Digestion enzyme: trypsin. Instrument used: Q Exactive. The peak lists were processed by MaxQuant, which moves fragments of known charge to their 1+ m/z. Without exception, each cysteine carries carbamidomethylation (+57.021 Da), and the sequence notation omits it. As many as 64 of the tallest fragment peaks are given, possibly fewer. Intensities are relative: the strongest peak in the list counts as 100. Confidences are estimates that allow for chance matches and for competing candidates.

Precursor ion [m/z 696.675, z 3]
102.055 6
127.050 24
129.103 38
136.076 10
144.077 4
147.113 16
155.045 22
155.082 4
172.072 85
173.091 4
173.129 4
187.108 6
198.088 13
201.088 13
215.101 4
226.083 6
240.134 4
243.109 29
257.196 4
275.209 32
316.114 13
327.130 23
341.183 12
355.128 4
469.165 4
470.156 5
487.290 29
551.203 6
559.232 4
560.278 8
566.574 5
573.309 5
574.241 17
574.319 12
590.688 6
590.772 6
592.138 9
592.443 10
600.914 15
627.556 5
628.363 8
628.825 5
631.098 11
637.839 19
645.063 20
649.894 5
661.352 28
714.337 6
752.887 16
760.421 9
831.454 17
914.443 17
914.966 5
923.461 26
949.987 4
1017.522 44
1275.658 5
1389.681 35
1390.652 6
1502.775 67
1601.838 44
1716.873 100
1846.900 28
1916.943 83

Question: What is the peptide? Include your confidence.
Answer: GNAEDVIDEKGEAVSSPDKK
Estimated confidence: confident

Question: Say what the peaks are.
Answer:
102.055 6 immonium E
127.050 24 ?
129.103 38 y_1-H2O
136.076 10 ?
144.077 4 a_2
147.113 16 y_1
155.045 22 b_2-NH3
155.082 4 ?
172.072 85 b_2
173.091 4 int(AE-CO)
173.129 4 ?
187.108 6 y_3-NH3++
198.088 13 ?
201.088 13 int(AE)
215.101 4 int(DV)
226.083 6 b_3-NH3
240.134 4 ?
243.109 29 b_3
257.196 4 y_2-H2O
275.209 32 y_2
316.114 13 int(AED)
327.130 23 ?
341.183 12 int(PDK)
355.128 4 b_4-NH3
469.165 4 b_5-H2O
470.156 5 b_5-NH3
487.290 29 y_4
551.203 6 ?
559.232 4 ?
560.278 8 ?
566.574 5 ?
573.309 5 y_11++
574.241 17 ?
574.319 12 y_5
590.688 6 ?
590.772 6 ?
592.138 9 ?
592.443 10 ?
600.914 15 ?
627.556 5 ?
628.363 8 ?
628.825 5 y_12-H2O++
631.098 11 ?
637.839 19 y_12++
645.063 20 ?
649.894 5 ?
661.352 28 y_6
714.337 6 b_14++
752.887 16 ?
760.421 9 y_7
831.454 17 y_8
914.443 17 y_17-H2O++
914.966 5 ?
923.461 26 y_17++
949.987 4 ?
1017.522 44 y_10
1275.658 5 ?
1389.681 35 y_13
1390.652 6 ?
1502.775 67 y_14
1601.838 44 y_15
1716.873 100 y_16
1846.900 28 ?
1916.943 83 y_18